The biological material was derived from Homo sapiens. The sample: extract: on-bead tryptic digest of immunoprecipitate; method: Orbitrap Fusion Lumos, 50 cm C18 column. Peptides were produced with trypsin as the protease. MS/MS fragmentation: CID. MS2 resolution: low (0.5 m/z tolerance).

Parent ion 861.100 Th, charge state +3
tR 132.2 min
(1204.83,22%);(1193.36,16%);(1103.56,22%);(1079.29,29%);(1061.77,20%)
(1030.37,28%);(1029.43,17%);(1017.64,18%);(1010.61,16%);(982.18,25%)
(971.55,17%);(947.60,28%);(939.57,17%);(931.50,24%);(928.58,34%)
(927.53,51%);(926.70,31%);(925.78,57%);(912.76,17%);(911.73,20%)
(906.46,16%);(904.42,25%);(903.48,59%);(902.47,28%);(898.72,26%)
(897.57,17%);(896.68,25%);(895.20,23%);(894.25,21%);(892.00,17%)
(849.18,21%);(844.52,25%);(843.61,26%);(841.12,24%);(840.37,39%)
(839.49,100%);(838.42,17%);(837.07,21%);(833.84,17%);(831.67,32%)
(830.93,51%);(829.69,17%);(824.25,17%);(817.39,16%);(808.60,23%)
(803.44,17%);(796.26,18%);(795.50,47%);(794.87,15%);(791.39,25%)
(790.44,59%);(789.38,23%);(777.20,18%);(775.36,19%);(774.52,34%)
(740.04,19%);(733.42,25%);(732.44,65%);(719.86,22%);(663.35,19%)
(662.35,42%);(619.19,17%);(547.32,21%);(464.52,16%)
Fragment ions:
547.32,y5
662.35,y6
663.35,y6 13C
732.44,b6
733.42,b6 13C
740.04,b13++
774.52,b14-H2O++
789.38,b7
790.44,y7
791.39,y7 13C
830.93,b15-H2O++
896.68,b16++
902.47,b8
903.48,y8
904.42,y8 13C
925.78,y17++
982.18,y18++
1061.77,b19++
1103.56,y10
What it could be:
1. N[+0.9840]DFQLIGIQDGYLSLLQDSGEVR (weak)
2. NDFQ[+0.9840]LIGIQDGYLSLLQDSGEVR (very weak)
These differ only in where the modification sits.
Protein match: Eukaryotic translation initiation factor 5A-1 (EIF5A, P63241) | Position in protein: 87-109 | Taxon: Homo sapiens